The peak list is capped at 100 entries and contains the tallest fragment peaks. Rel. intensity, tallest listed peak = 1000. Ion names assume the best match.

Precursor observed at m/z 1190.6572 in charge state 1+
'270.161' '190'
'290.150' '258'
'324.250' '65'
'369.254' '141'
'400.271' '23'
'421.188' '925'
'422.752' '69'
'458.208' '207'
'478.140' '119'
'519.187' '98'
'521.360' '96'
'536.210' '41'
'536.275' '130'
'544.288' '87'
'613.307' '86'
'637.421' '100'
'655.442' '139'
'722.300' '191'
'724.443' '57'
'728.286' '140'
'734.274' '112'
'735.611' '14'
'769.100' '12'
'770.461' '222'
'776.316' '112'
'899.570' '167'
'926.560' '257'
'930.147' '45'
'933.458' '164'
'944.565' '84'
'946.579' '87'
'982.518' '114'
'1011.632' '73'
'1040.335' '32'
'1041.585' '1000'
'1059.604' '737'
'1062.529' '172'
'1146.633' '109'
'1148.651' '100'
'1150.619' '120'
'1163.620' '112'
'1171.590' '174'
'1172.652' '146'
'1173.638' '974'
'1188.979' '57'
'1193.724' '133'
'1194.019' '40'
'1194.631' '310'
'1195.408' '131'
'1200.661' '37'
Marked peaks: 421.188 = y3+, 519.187 = y4-NH3+, 536.210 = y4+, 637.421 = b5-H2O+, 655.442 = b5+, 722.300 = y5+, 770.461 = b6+, 926.560 = b7+, 1041.585 = b8+, 1062.529 = y8+, 1172.652 = precursor-H2O+, 1173.638 = precursor-NH3+
Best match: KIVKWDRDM
Posterior probability: 99%
Calculated mass: 1189.6278 Da; Error: +18.6 ppm; Bonds covered: 6 of 8; Organism: Homo sapiens; Measured neutral mass: 1189.650 Da; Order not fixed by the main ion series: I2-K4

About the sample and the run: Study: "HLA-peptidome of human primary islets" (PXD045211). The sample originates from Homo sapiens. Recorded for this sample: material: pancreatic islets; clinical group: non-diabetic donor; treatment: none (untreated); extract: HLA class I-bound peptides (W6/32 immunoprecipitation). No protease was used to prepare these peptides. Acquired on timsTOF SCP.